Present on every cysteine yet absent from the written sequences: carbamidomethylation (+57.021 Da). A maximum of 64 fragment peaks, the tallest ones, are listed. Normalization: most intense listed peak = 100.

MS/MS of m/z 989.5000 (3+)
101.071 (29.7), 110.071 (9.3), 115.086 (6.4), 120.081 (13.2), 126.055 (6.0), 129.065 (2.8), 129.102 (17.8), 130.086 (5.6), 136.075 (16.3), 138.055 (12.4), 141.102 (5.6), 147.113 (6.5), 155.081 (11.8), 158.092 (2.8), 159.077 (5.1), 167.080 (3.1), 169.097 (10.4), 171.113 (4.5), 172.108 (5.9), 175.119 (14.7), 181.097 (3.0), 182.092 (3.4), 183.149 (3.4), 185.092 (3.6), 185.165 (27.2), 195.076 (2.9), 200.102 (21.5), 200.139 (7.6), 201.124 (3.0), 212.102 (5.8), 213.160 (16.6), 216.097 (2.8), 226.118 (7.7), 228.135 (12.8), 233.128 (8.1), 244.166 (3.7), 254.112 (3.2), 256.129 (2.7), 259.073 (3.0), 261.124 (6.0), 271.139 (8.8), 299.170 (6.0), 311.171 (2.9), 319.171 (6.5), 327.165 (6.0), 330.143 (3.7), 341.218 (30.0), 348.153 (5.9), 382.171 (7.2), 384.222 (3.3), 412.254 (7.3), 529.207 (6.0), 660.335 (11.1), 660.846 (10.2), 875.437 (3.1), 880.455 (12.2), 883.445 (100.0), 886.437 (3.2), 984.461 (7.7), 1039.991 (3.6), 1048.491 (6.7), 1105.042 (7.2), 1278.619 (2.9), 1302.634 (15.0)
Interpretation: LVQAAQM(+15.99)LQSDPYSVPARDYLIDGSRG, probability 90%
PTMs: oxidation on M7 | Elemental formula: C128H204N36O43S | Share of listed intensity explained: 64% | Cleavages seen: 10 of 26 | From protein: Vinculin (VCL, P18206) | Position in protein: 88-114 | Organism: Homo sapiens | Neutral mass: 2965.478 Da
Peak assignments: 319.171 -> y3, 880.455 -> y8, 660.335 -> y12 2+, 883.445 -> y16 2+, 984.461 -> y18 2+, 1048.491 -> y19 2+, 1105.042 -> y20 2+, 213.160 -> b2, 341.218 -> b3, 412.254 -> b4, 1302.634 -> y12-NH3, 1039.991 -> y19-NH3 2+, 185.165 -> a2, 141.102 -> int. PA-CO, 169.097 -> int. PA, 172.108 -> int. QA-CO, 200.102 -> int. QA, 200.139 -> int. VQ-CO, 216.097 -> int. QS, 228.135 -> int. VQ, 261.124 -> int. M(+15.99)L, 271.139 -> int. QAA, 299.170 -> int. VQA, 330.143 -> int. PYS-H2O, 348.153 -> int. PYS, 101.071 -> Imm-Q, 136.075 -> Imm-Y

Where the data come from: Biological source: Homo sapiens. Experimental condition: strain: HUVEC (primary human umbilical vein endothelial cells); material: endothelial cells; extract: cytoplasmic protein fraction; treatment: untreated control; method: Q Exactive, data-dependent acquisition, label-free. Fragmentation method: HCD.